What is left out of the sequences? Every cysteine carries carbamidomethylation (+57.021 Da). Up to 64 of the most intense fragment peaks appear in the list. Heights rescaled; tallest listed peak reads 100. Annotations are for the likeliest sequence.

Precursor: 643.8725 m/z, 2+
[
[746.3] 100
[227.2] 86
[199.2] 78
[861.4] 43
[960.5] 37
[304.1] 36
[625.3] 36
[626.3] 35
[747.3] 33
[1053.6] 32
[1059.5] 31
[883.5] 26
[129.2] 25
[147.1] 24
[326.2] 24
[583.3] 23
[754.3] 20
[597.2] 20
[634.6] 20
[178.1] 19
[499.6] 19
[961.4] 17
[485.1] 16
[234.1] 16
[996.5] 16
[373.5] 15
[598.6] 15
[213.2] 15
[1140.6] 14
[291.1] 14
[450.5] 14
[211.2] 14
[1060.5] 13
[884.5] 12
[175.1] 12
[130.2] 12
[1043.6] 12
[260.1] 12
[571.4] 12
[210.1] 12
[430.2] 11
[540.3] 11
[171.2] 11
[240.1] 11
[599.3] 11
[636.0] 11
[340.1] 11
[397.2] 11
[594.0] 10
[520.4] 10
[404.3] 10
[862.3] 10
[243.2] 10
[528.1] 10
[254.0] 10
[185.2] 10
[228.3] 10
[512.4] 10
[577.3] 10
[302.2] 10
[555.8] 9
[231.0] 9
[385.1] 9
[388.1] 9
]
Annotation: 147.1 = y1; 234.1 = y2; 291.1 = y3; 404.3 = y4; 1060.5 = y9; 227.2 = b2; 625.3 = b5; 754.3 = b6; 883.5 = b7; 996.5 = b8; 1053.6 = b9; 1140.6 = b10; 129.2 = y1-H2O; 199.2 = a2; 884.5 = b7 M+1
Best hit: ILRIEEELGSK
Conf.: firm
Other possibilities: none in contention
Molecular formula: C56H99N15O19
Calculated monoisotopic mass: 1285.7242 Da
Matched intensity: 33%
Backbone bonds with an ion: 7 of 10
Precursor neutral mass: 1285.730 Da
Peptide ends: one end was not made by the enzyme
Residues whose order the peaks leave open: R3-E5

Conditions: The sample was prepared from Sus scrofa domesticus. The study asks which proteins in seminal plasma extracellular vesicles relate to sperm motility in boars. Eight Duroc boars were split into high and low sperm motility groups (four each), and vesicle proteomes were compared by label-free LC-MS/MS alongside whole-transcriptome sequencing. Sample details: strain: Duroc; material: seminal plasma extracellular vesicles; method: nano-LC C18, Orbitrap Fusion Lumos, positive mode, data-dependent acquisition. Protein digestion was performed with trypsin. The spectra were recorded with HCD fragmentation. Fragment tolerance: 0.5 m/z.